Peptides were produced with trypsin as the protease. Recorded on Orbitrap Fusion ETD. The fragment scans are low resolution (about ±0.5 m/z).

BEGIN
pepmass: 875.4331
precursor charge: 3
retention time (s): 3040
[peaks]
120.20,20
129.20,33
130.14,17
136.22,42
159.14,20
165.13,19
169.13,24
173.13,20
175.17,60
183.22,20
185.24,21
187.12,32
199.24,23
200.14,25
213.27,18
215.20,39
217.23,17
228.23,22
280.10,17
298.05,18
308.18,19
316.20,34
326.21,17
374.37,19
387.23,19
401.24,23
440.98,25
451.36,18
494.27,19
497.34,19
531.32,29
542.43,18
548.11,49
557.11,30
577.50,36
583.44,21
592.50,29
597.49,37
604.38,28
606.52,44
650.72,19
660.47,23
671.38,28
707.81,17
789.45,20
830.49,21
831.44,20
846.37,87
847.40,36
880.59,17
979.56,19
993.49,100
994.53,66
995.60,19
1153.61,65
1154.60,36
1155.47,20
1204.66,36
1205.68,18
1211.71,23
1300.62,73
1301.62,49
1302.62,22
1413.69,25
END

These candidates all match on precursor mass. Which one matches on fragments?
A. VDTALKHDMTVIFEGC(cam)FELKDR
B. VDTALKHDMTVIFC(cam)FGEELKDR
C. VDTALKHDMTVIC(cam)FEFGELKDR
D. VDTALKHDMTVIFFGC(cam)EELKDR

B, i.e. VDTALKHDMTVIFC(cam)FGEELKDR. Matching b and y ions: 19 for A, 22 for B, 19 for C and 20 for D.

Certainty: 99%
Annotation:
175.17,y1
531.32,y4
660.47,y5
789.45,y6
846.37,y7
993.49,y8
1153.61,y9
577.50,y9^2
1300.62,y10
1413.69,y11
707.81,y11^2
215.20,b2
316.20,b3
387.23,b4
880.59,b8
440.98,b8^2
557.11,b10^2
1211.71,b11
606.52,b11^2
401.24,y3-NH3
597.49,b11-H2O^2
187.12,a2
497.34,y8^2 or b9-H2O^2
120.20,imm(F)
847.40,y7 isotope
994.53,y8 isotope
1154.60,y9 isotope
1301.62,y10 isotope